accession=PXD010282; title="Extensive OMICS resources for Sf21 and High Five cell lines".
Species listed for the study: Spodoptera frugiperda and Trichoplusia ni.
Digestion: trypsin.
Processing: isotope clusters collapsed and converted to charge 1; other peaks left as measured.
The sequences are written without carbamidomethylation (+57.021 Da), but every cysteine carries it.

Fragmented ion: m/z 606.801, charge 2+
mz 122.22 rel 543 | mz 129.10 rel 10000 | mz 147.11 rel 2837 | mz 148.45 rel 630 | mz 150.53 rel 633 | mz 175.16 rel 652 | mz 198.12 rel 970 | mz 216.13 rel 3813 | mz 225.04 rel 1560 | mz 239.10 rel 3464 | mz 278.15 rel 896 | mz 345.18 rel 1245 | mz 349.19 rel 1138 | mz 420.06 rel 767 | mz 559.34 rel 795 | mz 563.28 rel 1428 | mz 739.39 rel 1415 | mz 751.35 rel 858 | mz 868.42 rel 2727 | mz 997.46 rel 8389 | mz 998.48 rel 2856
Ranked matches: {"SKEEYNIAMK": "99%"}
Modified residues: none
Elemental formula: C52H85N13O18S
Theoretical neutral mass: 1211.5856 Da
Residues whose order the peaks leave open: Y5-I7
Interpreted peaks:
mz 122.22 rel 543 ann none | mz 129.10 rel 10000 ann y(1)-H2O | mz 147.11 rel 2837 ann y(1) | mz 148.45 rel 630 ann none | mz 150.53 rel 633 ann none | mz 175.16 rel 652 ann none | mz 198.12 rel 970 ann b(2)-H2O | mz 216.13 rel 3813 ann b(2) | mz 225.04 rel 1560 ann none | mz 239.10 rel 3464 ann none | mz 278.15 rel 896 ann y(2) | mz 345.18 rel 1245 ann b(3) | mz 349.19 rel 1138 ann y(3) | mz 420.06 rel 767 ann none | mz 559.34 rel 795 ann none | mz 563.28 rel 1428 ann y(9)++ | mz 739.39 rel 1415 ann y(6) | mz 751.35 rel 858 ann none | mz 868.42 rel 2727 ann y(7) | mz 997.46 rel 8389 ann y(8) | mz 998.48 rel 2856 ann none